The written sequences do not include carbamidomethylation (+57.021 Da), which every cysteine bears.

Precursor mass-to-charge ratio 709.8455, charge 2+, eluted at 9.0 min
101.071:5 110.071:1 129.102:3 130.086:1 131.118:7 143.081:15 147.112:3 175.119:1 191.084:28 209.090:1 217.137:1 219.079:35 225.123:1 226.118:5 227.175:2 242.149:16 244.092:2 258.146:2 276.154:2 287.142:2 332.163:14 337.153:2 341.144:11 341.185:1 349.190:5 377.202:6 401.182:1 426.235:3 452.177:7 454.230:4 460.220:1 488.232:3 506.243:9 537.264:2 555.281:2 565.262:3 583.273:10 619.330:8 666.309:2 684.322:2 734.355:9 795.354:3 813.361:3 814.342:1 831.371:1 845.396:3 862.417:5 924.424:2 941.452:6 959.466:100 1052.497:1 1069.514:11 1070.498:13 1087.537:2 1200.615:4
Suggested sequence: SMLQPQDIETEK 99%
Mass error: +0.4 ppm | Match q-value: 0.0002 | Order not fixed by the main ion series: S1-M2
Assignments:
- 101.071: imm. Q
- 129.102: y1-H2O
- 130.086: y1-NH3
- 147.112: y1
- 191.084: a2
- 219.079: b2
- 226.118: internal-QP
- 242.149: internal-LQ
- 244.092: internal-QD
- 258.146: y2-H2O
- 276.154: y2
- 332.163: b3
- 341.144: internal-PQD
- 377.202: y3
- 454.230: internal-PQDI
- 460.220: b4
- 488.232: y4-H2O
- 506.243: y4
- 583.273: internal-PQDIE
- 619.330: y5
- 684.322: internal-PQDIET
- 734.355: y6
- 845.396: y7-NH3
- 862.417: y7
- 941.452: y8-H2O
- 959.466: y8
- 1069.514: y9-H2O
- 1070.498: y9-NH3
- 1087.537: y9
- 1200.615: y10

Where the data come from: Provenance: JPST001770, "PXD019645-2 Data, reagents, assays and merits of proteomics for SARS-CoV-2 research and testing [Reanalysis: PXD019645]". The proteins underwent trypsin digestion. Note that the instrument was Orbitrap Fusion Lumos.